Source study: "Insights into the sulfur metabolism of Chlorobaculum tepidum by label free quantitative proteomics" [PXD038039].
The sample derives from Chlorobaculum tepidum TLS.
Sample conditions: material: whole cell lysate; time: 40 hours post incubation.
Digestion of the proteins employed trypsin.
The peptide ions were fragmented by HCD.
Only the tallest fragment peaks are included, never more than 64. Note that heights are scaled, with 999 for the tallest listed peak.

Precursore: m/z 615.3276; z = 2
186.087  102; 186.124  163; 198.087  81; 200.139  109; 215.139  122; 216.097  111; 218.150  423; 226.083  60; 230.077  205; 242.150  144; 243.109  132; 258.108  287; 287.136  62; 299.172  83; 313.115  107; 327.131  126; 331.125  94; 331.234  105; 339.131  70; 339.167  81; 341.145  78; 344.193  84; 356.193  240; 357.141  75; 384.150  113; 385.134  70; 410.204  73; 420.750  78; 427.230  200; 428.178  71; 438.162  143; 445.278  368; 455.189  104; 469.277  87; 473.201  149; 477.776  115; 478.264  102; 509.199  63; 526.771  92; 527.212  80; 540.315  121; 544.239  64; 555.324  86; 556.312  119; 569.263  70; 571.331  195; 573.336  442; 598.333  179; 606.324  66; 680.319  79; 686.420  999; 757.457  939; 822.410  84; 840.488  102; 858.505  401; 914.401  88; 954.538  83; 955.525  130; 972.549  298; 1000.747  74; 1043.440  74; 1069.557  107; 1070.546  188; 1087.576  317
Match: AADNTALQNIAK
Est. probability: 99%
PTMs: none | Chemical formula: C51H88N16O19 | Precursor error: -0.4 ppm | Explained intensity: 75% | Bond coverage: 9 of 11 | Protein match: Transcription-repair-coupling factor (mfd, Q8KEN4) | Protein positions: 987-998 | Taxon: Chlorobaculum tepidum | Precursor neutral mass: 1228.641 Da | Stretches of unproven order: A11-K12
Peak labels:
* 218.150 = y2
* 331.234 = y3
* 445.278 = y4
* 573.336 = y5
* 686.420 = y6
* 757.457 = y7
* 858.505 = y8
* 972.549 = y9
* 1087.576 = y10
* 258.108 = b3
* 473.201 = b5
* 544.239 = b6
* 200.139 = y2-18
* 556.312 = y5-17
* 840.488 = y8-18
* 420.750 = y8-18^2
* 954.538 = y9-18
* 955.525 = y9-17
* 477.776 = y9-18^2
* 478.264 = y9-17^2
* 1069.557 = y10-18
* 1070.546 = y10-17
* 455.189 = b5-18
* 527.212 = b6-17
* 606.324 = precursor-18^2
* 198.087 = internal-NT-18
* 216.097 = internal-NT
* 230.077 = internal-DN
* 242.150 = internal-LQ
* 243.109 = internal-QN
* 287.136 = internal-NTA
* 299.172 = internal-NIA
* 313.115 = internal-DNT-18
* 331.125 = internal-DNT
* 356.193 = internal-LQN
* 427.230 = internal-ALQN
* 469.277 = internal-LQNI